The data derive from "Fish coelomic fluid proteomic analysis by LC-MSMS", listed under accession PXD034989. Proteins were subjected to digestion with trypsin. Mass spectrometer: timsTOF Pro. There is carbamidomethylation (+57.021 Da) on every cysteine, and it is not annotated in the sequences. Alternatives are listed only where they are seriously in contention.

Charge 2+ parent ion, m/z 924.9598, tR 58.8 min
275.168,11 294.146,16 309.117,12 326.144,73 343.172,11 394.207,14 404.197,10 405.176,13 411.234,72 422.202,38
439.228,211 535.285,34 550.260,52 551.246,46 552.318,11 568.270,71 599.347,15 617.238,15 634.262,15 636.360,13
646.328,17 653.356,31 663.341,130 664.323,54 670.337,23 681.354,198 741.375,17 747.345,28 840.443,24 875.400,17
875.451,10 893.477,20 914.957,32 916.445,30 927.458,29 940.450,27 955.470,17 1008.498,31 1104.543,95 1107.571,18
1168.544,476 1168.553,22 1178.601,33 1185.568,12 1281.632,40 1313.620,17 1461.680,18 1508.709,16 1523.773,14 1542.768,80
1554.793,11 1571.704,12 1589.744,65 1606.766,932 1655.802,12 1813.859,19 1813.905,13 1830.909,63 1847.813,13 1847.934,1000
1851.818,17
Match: EIPNNIPMNYQIQM[Oxidation]K - probable
Monoisotopic mass: 1847.8910 Da
Precursor mass error: +7.6 ppm
Stretches of unproven order: E1-I2, P3-N5, P7-M8, N9-Y10, M14-K15
What each peak is:
- 294.146: y(2)
- 326.144: internal PNN
- 404.197: y(3)-H2O
- 405.176: y(3)-NH3
- 422.202: y(3)
- 439.228: internal IPNN
- 535.285: y(4)
- 550.260: b(5)-H2O
- 551.246: b(5)-NH3
- 568.270: b(5)
- 599.347: y(5)-CH4SO
- 634.262: internal PMNYQ
- 646.328: y(5)-NH3
- 653.356: a(6)
- 663.341: y(5)
- 664.323: b(6)-NH3
- 681.354: b(6)
- 747.345: internal PMNYQI
- 916.445: precursor-NH3++
- 940.450: y(7)
- 1104.543: y(9)-CH4SO
- 1168.544: b(10)-H2O
- 1168.553: y(9)
- 1281.632: y(10)
- 1542.768: y(13)-CH4SO
- 1589.744: y(13)-NH3
- 1606.766: y(13)